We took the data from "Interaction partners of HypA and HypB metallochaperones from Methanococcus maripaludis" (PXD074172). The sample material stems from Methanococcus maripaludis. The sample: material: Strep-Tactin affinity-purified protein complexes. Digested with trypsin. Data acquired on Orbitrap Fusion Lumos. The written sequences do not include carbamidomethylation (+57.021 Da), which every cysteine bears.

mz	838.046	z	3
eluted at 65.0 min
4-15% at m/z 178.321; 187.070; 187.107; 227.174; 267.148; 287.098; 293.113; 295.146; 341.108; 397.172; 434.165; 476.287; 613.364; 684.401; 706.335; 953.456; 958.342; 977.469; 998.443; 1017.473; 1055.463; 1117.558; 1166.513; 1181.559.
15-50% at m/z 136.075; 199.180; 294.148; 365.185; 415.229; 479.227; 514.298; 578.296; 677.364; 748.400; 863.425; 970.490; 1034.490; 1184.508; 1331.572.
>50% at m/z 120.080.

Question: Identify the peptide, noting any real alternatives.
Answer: IIGGYSDYEGEFFGNDAVVNAM(ox)K
How sure: 99%

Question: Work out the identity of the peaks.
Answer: 294.148 -> y2, 365.185 -> y3, 479.227 -> y4, 578.296 -> y5, 677.364 -> y6, 748.400 -> y7, 863.425 -> y8, 977.469 -> y9, 1034.490 -> y10, 1181.559 -> y11, 227.174 -> b2, 706.335 -> b7, 998.443 -> b9, 1055.463 -> b10, 1184.508 -> b11, 1331.572 -> b12, 415.229 -> y4-CH4SO, 514.298 -> y5-CH4SO, 613.364 -> y6-CH4SO, 684.401 -> y7-CH4SO, 970.490 -> y10-CH4SO, 1017.473 -> y10-NH3, 1117.558 -> y11-CH4SO, 199.180 -> a2, 187.070 -> int EG, 267.148 -> int FF-CO, 287.098 -> int GND, 293.113 -> int YE, 295.146 -> int FF, 434.165 -> int FGND, 120.080 -> F immonium, 136.075 -> Y immonium